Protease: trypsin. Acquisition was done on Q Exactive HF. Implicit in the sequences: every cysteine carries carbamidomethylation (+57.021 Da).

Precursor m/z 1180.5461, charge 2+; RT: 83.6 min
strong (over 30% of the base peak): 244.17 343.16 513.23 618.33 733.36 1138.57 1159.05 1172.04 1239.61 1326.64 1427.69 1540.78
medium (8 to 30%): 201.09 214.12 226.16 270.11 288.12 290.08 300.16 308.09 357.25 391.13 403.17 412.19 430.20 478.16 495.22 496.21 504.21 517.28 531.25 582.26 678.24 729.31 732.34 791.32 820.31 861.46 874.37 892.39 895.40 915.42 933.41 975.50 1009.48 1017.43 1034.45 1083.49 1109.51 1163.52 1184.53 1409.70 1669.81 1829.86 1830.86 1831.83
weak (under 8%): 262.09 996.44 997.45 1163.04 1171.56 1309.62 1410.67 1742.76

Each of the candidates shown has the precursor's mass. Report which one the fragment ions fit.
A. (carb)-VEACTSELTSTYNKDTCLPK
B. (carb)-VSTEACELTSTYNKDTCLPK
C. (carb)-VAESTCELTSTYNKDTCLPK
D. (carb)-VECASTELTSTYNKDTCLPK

C, which is (carb)-VAESTCELTSTYNKDTCLPK. Match counts for b and y ions: 20 for A, 21 for B, 25 for C and 18 for D.

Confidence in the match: very likely
Identified fragments:
| m/z | ion |
|---|---|
| 201.09 | AE internal |
| 214.12 | b2 |
| 226.16 | y2-H2O |
| 244.17 | y2 |
| 262.09 | TC internal |
| 270.11 | AES-H2O internal |
| 288.12 | AES internal |
| 290.08 | CE internal |
| 343.16 | b3 |
| 357.25 | y3 |
| 391.13 | TCE internal |
| 403.17 | CEL internal |
| 412.19 | b4-H2O |
| 430.20 | b4 |
| 504.21 | TCEL internal |
| 513.23 | b5-H2O |
| 517.28 | y4 |
| 531.25 | b5 |
| 618.33 | y5 |
| 733.36 | y6 |
| 820.31 | b7 |
| 861.46 | y7 |
| 915.42 | y15++ |
| 933.41 | b8 |
| 975.50 | y8 |
| 1009.48 | y17++ |
| 1034.45 | b9 |
| 1109.51 | y19++ |
| 1138.57 | y9 |
| 1171.56 | prec-H2O++ |
| 1172.04 | prec-NH3++ |
| 1239.61 | y10 |
| 1309.62 | y11-NH3 |
| 1326.64 | y11 |
| 1409.70 | y12-H2O |
| 1410.67 | y12-NH3 |
| 1427.69 | y12 |
| 1540.78 | y13 |
| 1669.81 | y14 |
| 1742.76 | b15 |
| 1829.86 | y15 |
| 1830.86 | y15 13C |